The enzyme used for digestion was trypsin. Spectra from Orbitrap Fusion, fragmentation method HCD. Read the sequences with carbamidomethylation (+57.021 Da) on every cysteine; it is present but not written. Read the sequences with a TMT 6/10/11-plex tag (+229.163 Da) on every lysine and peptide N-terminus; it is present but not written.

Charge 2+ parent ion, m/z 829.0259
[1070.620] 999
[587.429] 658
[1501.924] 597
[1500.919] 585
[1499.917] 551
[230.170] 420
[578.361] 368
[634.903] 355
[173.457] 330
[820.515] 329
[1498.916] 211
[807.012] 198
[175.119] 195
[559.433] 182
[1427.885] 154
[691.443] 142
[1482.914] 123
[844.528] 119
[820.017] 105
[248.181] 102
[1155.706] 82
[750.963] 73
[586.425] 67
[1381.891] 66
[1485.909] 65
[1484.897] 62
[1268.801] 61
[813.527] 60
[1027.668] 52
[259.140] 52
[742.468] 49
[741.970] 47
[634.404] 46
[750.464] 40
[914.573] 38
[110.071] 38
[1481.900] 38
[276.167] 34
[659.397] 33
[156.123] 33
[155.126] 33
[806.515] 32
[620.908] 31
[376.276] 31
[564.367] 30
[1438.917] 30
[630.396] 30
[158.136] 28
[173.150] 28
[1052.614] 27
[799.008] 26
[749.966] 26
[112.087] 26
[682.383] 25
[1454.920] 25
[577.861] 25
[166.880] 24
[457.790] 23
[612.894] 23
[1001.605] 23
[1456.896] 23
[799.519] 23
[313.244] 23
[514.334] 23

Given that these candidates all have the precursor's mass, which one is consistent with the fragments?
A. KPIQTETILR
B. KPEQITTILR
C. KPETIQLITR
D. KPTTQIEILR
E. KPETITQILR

The answer is C.

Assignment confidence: high
What each peak is: 112.087 (R-NH3 immonium), 175.119 (y1), 230.170 (intact tag), 259.140 (y2-NH3), 276.167 (y2), 514.334 (b5++), 559.433 (a1), 578.361 (b6++), 587.429 (b1), 630.396 (y5), 634.903 (b7++), 682.383 (internal PETIQL), 691.443 (b8++), 741.970 (b9++), 742.468 (b9++ 13C), 813.527 (b3), 820.017 (prec-H2O++), 820.515 (prec-NH3++), 844.528 (y7), 914.573 (b4), 1027.668 (b5), 1052.614 (y9-H2O), 1070.620 (y9), 1155.706 (b6), 1268.801 (b7), 1381.891 (b8), 1482.914 (b9)